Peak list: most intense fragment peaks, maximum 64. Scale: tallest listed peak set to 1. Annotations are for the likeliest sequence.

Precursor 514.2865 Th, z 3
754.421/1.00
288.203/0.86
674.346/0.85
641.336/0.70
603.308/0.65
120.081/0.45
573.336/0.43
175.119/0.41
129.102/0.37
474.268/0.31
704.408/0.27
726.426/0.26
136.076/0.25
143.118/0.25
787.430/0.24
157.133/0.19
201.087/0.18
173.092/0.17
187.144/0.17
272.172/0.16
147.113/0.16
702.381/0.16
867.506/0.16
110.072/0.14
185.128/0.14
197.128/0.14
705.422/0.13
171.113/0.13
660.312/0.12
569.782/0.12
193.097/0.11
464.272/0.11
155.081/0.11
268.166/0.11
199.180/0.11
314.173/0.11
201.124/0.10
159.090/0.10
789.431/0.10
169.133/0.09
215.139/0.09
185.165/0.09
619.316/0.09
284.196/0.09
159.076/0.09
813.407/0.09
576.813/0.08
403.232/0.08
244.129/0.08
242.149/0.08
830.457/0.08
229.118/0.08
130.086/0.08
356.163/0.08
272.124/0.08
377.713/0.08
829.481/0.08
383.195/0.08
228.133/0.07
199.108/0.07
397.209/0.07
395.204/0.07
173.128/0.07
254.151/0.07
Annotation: 175.119 (y_1), 288.203 (y_2), 403.232 (y_3), 474.268 (y_4), 603.308 (y_5), 674.346 (y_6), 787.430 (y_7), 641.336 (b_6), 754.421 (b_7), 377.713 (b_7++), 867.506 (b_8), 726.426 (a_7), 143.118 (internal LG-CO), 157.133 (internal AL-CO), 171.113 (internal LG), 173.092 (internal EA-CO), 185.128 (internal AL), 201.087 (internal EA), 201.124 (internal DL-CO), 229.118 (internal DL), 242.149 (internal ALG), 272.124 (internal AEA), 284.196 (internal LGL), 314.173 (internal EAL)
Top candidate: [Carbamidomethyl]-GREALGLLAEADLR, probability 0.30 or GRE[Carbamidomethyl]ALGLLAEADLR, probability 0.20

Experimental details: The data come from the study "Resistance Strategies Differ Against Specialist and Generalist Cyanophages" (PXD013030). The digestion used trypsin. Instrument used: Q Exactive. Fragmentation used: HCD.